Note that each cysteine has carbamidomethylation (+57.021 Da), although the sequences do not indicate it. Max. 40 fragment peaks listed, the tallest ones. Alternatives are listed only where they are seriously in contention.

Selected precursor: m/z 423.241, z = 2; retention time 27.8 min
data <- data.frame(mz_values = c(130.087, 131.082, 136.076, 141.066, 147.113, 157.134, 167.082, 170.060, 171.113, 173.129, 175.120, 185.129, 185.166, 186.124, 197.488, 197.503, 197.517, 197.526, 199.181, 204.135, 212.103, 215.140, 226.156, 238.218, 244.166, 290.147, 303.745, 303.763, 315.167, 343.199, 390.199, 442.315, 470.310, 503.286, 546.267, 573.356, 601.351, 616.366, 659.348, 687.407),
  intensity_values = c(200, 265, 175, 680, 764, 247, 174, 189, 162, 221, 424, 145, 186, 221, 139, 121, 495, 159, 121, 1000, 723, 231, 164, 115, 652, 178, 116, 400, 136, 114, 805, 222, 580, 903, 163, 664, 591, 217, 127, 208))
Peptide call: GTALLGEGK, near certain
Mods: none
Calculated mass: 844.4654 Da
Explained intensity: 51%
Backbone bonds with an ion: 6 of 8
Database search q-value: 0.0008
Taxon: Equus caballus
Stretches of unproven order: G1-T2, G6-E7
Annotation: y2 (204.135), y5 (503.286), y4 (390.199), y1 (147.113), b3-H2O (212.103), b2-H2O (141.066), a2 (131.082), int. AL-CO (157.134), y2-H2O (186.124), y6 (616.366), y7 (687.407), y1-NH3 (130.087), int. LG (171.113), int. AL (185.129), y3-H2O (315.167), b4 (343.199)

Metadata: Sample origin: Equus caballus. Experimental condition: material: dental pulp of cheek tooth; extract: guanidine hydrochloride extract. Proteolytic enzyme: trypsin. Instrument for these spectra: Q Exactive HF.